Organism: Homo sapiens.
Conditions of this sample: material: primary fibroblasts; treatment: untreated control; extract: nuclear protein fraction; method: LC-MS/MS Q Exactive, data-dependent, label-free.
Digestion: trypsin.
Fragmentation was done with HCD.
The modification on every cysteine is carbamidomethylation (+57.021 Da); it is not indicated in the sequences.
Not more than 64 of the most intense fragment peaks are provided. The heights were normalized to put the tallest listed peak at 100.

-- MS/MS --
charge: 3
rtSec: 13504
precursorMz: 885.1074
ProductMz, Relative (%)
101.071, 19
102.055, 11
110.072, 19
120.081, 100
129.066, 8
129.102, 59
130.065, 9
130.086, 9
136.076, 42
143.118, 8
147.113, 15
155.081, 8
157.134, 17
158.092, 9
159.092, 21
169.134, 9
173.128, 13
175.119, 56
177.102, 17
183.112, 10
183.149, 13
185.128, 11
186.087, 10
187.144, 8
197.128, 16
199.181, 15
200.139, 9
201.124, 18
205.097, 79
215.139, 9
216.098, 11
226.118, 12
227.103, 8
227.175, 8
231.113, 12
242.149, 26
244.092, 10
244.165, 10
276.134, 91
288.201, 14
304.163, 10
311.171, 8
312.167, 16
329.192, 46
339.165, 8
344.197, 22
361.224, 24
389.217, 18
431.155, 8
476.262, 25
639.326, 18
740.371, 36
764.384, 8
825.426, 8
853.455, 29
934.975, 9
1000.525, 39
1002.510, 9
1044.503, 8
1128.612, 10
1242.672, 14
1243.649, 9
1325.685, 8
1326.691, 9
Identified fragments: 101.071: Imm-Q; 120.081: Imm-F; 129.066: int GA; 136.076: Imm-Y; 155.081: int PG; 157.134: int AL-CO; 158.092: y1-NH3; 173.128: int LS-CO; 175.119: y1; 177.102: a2; 183.112: int LS-H2O; 185.128: int AL; 186.087: int QG; 187.144: int LT-CO; 197.128: int LT-H2O; 199.181: int LL-CO; 201.124: int LS; 205.097: b2; 215.139: int LT; 216.098: int DQ-CO; 227.175: int LL; 242.149: int GAL; 244.092: int DQ; 276.134: b3; 312.167: y3-NH3; 329.192: y3; 361.224: a4; 389.217: b4; 476.262: y4; 639.326: y5; 740.371: y6; 853.455: y7; 1000.525: y8; 1128.612: y9; 1242.672: y10
Best candidate: FGALLSDQGFDLM(ox)NKFLTYFPGR, 99%
Formula: C124H181N29O34S
Monoisotopic mass: 2652.3046 Da
Mass error: -1.6 ppm
Explained intensity: 71%
Measured neutral mass: 2652.300 Da